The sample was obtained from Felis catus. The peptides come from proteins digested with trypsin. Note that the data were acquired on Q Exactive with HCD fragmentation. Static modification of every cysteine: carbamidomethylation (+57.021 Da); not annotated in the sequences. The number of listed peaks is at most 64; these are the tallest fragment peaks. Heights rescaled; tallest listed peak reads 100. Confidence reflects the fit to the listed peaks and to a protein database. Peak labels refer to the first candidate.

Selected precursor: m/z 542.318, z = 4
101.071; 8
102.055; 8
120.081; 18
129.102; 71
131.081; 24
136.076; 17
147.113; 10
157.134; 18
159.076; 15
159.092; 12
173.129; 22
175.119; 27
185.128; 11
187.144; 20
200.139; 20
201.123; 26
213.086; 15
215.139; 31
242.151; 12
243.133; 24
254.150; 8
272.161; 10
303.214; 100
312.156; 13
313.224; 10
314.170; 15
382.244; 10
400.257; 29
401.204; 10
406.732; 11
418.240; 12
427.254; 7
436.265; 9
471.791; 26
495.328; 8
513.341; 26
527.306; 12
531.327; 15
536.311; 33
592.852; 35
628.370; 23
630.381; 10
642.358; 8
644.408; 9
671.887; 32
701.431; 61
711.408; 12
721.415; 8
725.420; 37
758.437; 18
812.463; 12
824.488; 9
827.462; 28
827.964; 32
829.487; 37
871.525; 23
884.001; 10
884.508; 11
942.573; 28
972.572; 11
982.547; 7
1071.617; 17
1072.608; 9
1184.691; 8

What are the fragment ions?
175.119 is y1 | 303.214 is y2 | 418.240 is y3 | 531.327 is y4 | 644.408 is y5 | 701.431 is y6 | 829.487 is y7 | 942.573 is y8 | 471.791 is y8^2 | 1071.617 is y9 | 536.311 is y9^2 | 1184.691 is y10 | 592.852 is y10^2 | 628.370 is y11^2 | 671.887 is y12^2 | 721.415 is y13^2 | 827.462 is y15^2 | 884.001 is y16^2 | 201.123 is b2 | 272.161 is b3 | 400.257 is b4 | 513.341 is b5 | 725.420 is b7 | 824.488 is b8 | 982.547 is b10 | 812.463 is y7-17 | 406.732 is y7-17^2 | 527.306 is y9-18^2 | 254.150 is b3-18 | 382.244 is b4-18 | 495.328 is b5-18 | 173.129 is a2 | 131.081 is internal-SA-28 | 157.134 is internal-AL-28 | 159.076 is internal-SA | 185.128 is internal-AL | 200.139 is internal-AK | 213.086 is internal-PD | 215.139 is internal-LE-28 | 242.151 is internal-LQ | 243.133 is internal-LE | 312.156 is internal-PDV | 313.224 is internal-AKL | 314.170 is internal-ALE | 401.204 is internal-SALE | 427.254 is internal-ALEL | 101.071 is immonium Q | 102.055 is immonium E | 827.964 is y15^2+i | 884.508 is y16^2+i

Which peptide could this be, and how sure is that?
LSAKLPDVSALELQGLIDKR
Assignment confidence: very strong

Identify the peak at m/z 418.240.
What appears at m/z 418.240 is y3, namely the last 3 residues (DKR), charge 1+.

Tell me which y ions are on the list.
y1, y2, y3, y4, y5, y6, y7, y8, y9, y10, y11, y12, y13, y15 and y16.

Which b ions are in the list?
b2, b3, b4, b5, b7, b8 and b10.